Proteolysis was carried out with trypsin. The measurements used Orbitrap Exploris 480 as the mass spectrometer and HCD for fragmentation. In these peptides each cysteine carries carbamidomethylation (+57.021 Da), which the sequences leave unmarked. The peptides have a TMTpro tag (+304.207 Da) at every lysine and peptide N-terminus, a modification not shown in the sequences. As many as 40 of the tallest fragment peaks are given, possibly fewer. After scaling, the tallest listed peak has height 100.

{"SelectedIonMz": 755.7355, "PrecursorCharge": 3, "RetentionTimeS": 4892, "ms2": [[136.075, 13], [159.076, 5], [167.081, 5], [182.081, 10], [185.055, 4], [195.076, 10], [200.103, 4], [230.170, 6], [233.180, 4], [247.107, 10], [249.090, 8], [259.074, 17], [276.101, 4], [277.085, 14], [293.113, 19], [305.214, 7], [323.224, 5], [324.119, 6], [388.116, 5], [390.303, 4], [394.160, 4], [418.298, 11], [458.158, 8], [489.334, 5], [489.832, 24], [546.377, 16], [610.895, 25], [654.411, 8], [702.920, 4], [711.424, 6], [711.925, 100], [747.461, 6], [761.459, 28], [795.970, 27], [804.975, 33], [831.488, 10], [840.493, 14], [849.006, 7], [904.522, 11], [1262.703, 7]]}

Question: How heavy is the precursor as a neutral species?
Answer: By the relation M = (m/z − 1.00728) × 3, M is 2264.185 Da.

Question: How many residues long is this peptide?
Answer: Its length is 14 residues.

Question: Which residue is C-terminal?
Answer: Y, tyrosine.

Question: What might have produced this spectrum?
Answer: {"IQKLESDVSAQM[+15.9949]EY": "high, 99%"}

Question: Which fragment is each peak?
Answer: 136.075: imm(Y), 159.076: SA internal, 182.081: y1, 200.103: AQ internal, 249.090: M[+15.9949]E-CO internal, 259.074: M[+15.9949]E-H2O internal, 276.101: QM[+15.9949] internal, 277.085: M[+15.9949]E internal, 293.113: y2-H2O, 305.214: intact tag, 390.303: a1, 394.160: y3-CH4SO, 418.298: b1, 458.158: y3, 489.832: b3++, 546.377: b4++, 610.895: b5++, 654.411: b6++, 702.920: b7-H2O++, 711.925: b7++, 761.459: b8++, 795.970: b9-H2O++, 804.975: b9++, 831.488: b10-H2O++, 840.493: b10++, 904.522: b11++

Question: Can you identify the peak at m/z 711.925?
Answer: Peak at m/z 711.925, assigned b7++: the first 7 residues (IQKLESD), charge 2+.

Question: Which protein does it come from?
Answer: Fibrinogen beta chain (FGB, P02675), residues 209 to 222.

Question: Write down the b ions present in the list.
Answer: b1, b3, b4, b5, b6, b7, b8, b9, b10 and b11.